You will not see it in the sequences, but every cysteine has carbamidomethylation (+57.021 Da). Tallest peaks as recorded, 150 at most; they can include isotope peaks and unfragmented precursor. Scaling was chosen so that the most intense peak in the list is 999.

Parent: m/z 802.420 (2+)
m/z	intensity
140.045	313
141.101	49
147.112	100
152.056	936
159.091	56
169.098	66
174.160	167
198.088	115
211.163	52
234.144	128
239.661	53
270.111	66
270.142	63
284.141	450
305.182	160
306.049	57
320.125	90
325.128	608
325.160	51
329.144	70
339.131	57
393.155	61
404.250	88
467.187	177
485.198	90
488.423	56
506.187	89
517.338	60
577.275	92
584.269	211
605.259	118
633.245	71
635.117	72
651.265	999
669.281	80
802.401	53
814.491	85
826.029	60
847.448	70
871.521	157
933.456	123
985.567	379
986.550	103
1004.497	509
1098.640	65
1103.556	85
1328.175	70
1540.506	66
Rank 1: DGFGEINGPVTIVTGK
How sure: 0.99
Alternatives: none
Molecular formula: C71H114N18O24
Calculated monoisotopic mass: 1602.8253 Da
Matched intensity: 16%
Source protein: Bms1-type G domain-containing protein (CELE_Y61A9LA.10, Q9N306)
Position in protein: 106-121
Stretches of unproven order: D1-F3, G4-E5, P9-T11, T14-G15
Explained peaks: 147.112 y1, 305.182 y3, 320.125 b3, 404.250 y4, 506.187 b5, 517.338 y5, 814.491 y8, 871.521 y9, 985.567 y10, 1098.640 y11

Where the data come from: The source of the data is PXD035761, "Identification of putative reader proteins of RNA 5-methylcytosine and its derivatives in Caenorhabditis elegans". The sample comes from Caenorhabditis elegans. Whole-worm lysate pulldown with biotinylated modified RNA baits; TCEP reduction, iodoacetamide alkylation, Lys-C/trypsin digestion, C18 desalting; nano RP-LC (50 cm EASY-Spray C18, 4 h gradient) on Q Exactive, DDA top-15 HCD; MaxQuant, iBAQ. Recorded for this sample: material: whole worm lysate, RNA bait pulldown; time: gravid adult; medium: NGM plates with E. coli HB101. Enzyme: trypsin. The measurements were made on Q Exactive. Note that fragments of known charge are reported as if singly charged.